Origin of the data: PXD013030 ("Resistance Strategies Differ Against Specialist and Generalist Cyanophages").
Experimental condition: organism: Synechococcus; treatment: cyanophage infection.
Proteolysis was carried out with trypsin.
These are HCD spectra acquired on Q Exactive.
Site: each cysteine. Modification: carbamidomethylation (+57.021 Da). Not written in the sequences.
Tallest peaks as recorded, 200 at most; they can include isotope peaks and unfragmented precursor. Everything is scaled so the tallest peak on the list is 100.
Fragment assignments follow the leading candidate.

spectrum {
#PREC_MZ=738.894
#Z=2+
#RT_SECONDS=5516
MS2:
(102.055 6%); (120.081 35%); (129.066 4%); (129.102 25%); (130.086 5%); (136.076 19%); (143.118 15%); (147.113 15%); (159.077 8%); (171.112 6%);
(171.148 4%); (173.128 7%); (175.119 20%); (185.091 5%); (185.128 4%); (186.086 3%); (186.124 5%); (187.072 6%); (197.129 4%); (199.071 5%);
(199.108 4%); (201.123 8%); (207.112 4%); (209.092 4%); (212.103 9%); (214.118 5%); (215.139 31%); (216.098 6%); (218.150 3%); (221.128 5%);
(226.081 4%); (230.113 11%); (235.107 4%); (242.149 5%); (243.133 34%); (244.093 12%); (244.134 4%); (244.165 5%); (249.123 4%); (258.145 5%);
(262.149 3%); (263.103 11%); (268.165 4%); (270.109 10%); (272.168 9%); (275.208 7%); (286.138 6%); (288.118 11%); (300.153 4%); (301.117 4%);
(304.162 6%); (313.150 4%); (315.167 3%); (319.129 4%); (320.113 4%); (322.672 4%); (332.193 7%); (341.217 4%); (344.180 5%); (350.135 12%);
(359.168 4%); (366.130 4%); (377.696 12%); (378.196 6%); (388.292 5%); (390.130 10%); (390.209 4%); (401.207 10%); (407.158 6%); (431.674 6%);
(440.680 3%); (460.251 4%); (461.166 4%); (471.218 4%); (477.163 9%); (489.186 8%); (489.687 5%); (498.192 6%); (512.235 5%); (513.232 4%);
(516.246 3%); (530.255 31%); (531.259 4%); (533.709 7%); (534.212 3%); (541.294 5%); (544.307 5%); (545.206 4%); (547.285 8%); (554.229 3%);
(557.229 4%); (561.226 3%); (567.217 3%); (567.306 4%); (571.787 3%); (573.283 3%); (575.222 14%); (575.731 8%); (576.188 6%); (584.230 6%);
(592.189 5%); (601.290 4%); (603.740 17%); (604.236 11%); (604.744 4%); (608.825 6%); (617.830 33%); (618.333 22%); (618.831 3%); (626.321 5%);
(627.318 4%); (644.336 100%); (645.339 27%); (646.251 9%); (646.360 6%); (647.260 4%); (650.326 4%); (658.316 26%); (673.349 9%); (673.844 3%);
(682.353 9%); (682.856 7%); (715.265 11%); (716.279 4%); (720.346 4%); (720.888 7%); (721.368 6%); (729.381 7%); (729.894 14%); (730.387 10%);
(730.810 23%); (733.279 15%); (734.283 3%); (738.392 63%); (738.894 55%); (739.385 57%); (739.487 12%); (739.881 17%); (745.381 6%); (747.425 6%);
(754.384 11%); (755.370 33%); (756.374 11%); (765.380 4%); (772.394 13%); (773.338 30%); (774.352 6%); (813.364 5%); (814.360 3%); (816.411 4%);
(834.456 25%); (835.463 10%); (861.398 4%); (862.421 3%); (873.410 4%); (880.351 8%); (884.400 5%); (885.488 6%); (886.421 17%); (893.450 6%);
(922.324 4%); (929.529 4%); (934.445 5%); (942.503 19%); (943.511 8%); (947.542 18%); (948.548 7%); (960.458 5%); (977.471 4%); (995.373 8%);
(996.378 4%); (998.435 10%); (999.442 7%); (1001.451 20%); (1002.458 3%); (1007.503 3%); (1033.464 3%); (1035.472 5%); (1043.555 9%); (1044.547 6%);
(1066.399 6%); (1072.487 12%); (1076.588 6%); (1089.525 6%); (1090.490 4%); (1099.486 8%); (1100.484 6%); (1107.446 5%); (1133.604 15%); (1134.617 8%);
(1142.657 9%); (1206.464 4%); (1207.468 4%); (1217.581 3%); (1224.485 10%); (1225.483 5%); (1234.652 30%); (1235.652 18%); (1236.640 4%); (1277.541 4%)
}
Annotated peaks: [(147.11, "y1 +K"), (275.21, "y2 +K"), (388.29, "y3 +L"), (747.43, "y6 +TEE"), (834.46, "y7 +S"), (947.54, "y8 +L"), (1076.59, "y9 +E"), (1133.60, "y10 +G"), (567.31, "y10++"), (1234.65, "y11 +T"), (617.83, "y11++"), (682.35, "y12++ +E"), (243.13, "b2 +LE"), (344.18, "b3 +T"), (401.21, "b4 +G"), (960.46, "b9"), (129.10, "y1-H2O"), (130.09, "y1-NH3"), (929.53, "y8-H2O"), (608.83, "y11-H2O++"), (673.35, "y12-H2O++"), (512.24, "b5-H2O"), (215.14, "a2"), (729.89, "parent-H2O++"), (738.89, "parent++"), (270.11, "int(ETG-H2O)"), (288.12, "int(ETG)"), (300.15, "int(GEL)"), (102.06, "Imm-E"), (244.13, "b2 M+1"), (618.33, "y11++ M+1"), (618.83, "y11++ M+2"), (682.86, "y12++ M+1"), (835.46, "y7 M+1"), (948.55, "y8 M+1"), (1134.62, "y10 M+1"), (1235.65, "y11 M+1")]
Top hit: LETGELSTEELKK
Match confidence: 99%
PTMs: none
Formula: C63H109N15O25
Theoretical neutral mass: 1475.7719 Da
Backbone bonds with an ion: 11 of 12
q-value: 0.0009
Precursor neutral mass: 1475.773 Da
Specificity: one end was not made by the enzyme